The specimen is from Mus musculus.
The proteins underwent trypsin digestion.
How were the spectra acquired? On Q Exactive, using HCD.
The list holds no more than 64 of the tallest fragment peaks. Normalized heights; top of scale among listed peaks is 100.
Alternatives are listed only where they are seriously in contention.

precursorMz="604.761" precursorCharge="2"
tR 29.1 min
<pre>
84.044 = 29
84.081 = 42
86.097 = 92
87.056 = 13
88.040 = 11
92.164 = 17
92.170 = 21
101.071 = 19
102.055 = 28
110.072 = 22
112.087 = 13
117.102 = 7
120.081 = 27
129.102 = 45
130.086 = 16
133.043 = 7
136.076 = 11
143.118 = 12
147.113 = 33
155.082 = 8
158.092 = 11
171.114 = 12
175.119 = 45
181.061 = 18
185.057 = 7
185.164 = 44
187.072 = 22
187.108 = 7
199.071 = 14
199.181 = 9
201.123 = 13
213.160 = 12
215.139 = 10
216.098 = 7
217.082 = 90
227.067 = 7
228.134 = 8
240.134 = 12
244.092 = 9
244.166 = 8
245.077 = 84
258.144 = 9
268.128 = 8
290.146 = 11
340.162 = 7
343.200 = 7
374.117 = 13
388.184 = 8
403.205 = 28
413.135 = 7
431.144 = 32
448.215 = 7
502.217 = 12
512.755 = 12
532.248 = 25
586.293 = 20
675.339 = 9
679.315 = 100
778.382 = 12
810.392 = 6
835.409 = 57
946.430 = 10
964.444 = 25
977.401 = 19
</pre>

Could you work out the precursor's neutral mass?
1207.507 Da, found by subtracting 1.00728 from the m/z and multiplying the difference by 2.

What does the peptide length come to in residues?
It contains 10 residues.

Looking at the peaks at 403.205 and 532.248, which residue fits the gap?
Observed difference: 129.043. Matching residue: glutamate (E). Residue mass: 129.043.

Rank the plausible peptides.
1) DEEGVFENNR (confident)

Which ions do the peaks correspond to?
| m/z | ion |
|---|---|
| 679.32 | y5 |
| 217.08 | a2 |
| 245.08 | b2 |
| 835.41 | y7 |
| 175.12 | y1 |
| 431.14 | b4 |
| 84.04 | immonium E-H2O |
| 403.21 | y3 |
| 102.06 | immonium E |
| 120.08 | immonium F |
| 532.25 | y4 |
| 964.44 | y8 |
| 187.07 | EG internal |
| 374.12 | b3 |
| 112.09 | immonium R-NH3 |
| 87.06 | immonium N |
| 778.38 | y6 |
| 158.09 | y1-NH3 |
| 88.04 | a1 |
| 946.43 | y8-H2O |
| 244.09 | EN internal |
| 340.16 | y5++ |
| 413.14 | b4-H2O |
| 216.10 | EN-CO internal |
| 227.07 | b2-H2O |